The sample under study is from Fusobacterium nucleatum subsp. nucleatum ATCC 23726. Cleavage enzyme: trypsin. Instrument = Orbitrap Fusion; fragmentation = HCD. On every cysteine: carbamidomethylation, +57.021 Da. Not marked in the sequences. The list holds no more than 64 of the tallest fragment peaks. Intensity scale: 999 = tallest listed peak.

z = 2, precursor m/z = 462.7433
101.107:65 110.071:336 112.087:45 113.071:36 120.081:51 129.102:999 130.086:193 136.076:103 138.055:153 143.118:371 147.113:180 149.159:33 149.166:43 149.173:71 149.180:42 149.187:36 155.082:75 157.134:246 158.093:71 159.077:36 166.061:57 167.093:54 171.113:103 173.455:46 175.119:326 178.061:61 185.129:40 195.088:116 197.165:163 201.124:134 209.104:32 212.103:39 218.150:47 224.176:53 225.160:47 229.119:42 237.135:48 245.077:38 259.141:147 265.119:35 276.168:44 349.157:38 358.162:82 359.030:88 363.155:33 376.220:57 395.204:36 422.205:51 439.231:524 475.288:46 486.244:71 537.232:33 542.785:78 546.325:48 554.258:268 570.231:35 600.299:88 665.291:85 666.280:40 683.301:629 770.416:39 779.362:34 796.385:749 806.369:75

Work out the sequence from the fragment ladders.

The precursor ion (m/z 462.7433, charge 2+) has a neutral mass of 923.472 Da.

Start at 19.018 (water plus a proton) and follow the y series from the C-terminus:
y1 175.119: +156.101 = R
y2 276.168: +101.049 = T
y3 439.231: +163.063 = Y
y4 554.258: +115.027 = D
y5 683.301: +129.043 = E
y6 796.385: +113.084 = L/I
What remains between the final y ion and the whole peptide (MH+)? 128.09 = K

The peptide in the match is KLEDYTR, at 923.471 Da by calculation. Telling L from I takes more than these masses.

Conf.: 0.99
Peak annotations: y6+ (796.39); y5+ (683.30); y3+ (439.23); y1+ (175.12); y4+ (554.26); y2-NH3+ (259.14); Imm-Y (136.08); y5-H2O+ (665.29); LED internal (358.16); y1-NH3+ (158.09); a1+ (101.11); b2-H2O+ (224.18); y3-NH3+ (422.21); b2-NH3+ (225.16); Imm-R-NH3 (112.09); y2+ (276.17); y5-NH3+ (666.28); ED internal (245.08); YT internal (265.12); y6-NH3+ (779.36); y4-NH3+ (537.23)